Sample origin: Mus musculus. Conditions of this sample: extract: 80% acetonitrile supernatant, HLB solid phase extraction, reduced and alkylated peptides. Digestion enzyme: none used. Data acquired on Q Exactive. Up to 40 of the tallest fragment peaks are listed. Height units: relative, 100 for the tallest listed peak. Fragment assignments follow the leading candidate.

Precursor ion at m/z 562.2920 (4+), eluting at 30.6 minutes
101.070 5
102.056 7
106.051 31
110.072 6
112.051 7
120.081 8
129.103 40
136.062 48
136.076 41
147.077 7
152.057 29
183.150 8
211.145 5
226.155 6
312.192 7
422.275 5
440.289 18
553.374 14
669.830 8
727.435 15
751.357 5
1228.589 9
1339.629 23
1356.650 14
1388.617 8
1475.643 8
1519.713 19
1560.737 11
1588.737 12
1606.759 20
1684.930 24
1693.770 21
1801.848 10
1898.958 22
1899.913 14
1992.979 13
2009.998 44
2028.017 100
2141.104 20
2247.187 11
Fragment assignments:
101.070,Imm-Q
102.056,Imm-E
106.051,y1
110.072,Imm-H
136.076,Imm-Y
183.150,PL-CO internal
211.145,PL internal
226.155,b2
312.192,b6-NH3^2+
422.275,b4-H2O
440.289,b4
553.374,b5
669.830,y11-H2O^2+
727.435,b7
751.357,y12-H2O^2+
1228.589,y10
1339.629,y11-NH3
1356.650,y11
1519.713,y12
1588.737,y13-H2O
1606.759,y13
1693.770,y14
1898.958,b16
2009.998,b17-H2O
2028.017,b17
2141.104,b18
Candidate sequences:
1. KPLTLSSYQTNKERHDELS 0.99
Molecular formula: C96H156N28O34
Theoretical neutral mass: 2245.1339 Da
Intensity explained: 67%
Source protein: Cystatin-B (Cstb, Q62426)
Residues: 78-96
Observed mass: 2245.139 Da
Order taken from the database: K1-P2, L3-T4, T10-D16